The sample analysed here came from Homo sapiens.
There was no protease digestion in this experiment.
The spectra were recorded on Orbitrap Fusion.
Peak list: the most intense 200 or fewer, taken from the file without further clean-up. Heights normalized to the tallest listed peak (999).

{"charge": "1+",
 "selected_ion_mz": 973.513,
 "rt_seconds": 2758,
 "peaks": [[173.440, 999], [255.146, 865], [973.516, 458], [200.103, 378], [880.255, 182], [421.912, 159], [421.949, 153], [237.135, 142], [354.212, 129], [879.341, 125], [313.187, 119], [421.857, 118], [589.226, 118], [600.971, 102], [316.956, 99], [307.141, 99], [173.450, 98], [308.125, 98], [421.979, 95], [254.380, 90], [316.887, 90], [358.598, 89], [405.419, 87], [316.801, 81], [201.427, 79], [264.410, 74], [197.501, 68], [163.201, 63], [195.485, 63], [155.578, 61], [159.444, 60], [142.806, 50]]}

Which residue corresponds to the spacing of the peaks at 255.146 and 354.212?
With a residue mass of 99.068, valine (V) matches the gap of 99.066.

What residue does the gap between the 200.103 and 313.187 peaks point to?
The match is leucine or isoleucine (L/I): gap 113.084, residue mass 113.084.

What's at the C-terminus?
Valine, written V.

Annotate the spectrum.
ion	m/z
y(2)	255.146
parent	973.516
b(2)	200.103
y(2)-H2O	237.135
y(3)	354.212
b(3)	313.187
int(GSY)	308.125

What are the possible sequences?
1. AQIGSYVHV, probability 0.98

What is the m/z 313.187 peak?
m/z 313.187 is identified as b(3), representing the first 3 residues (AQI), charge 1+.

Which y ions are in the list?
y2 and y3.

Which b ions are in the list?
b2 and b3.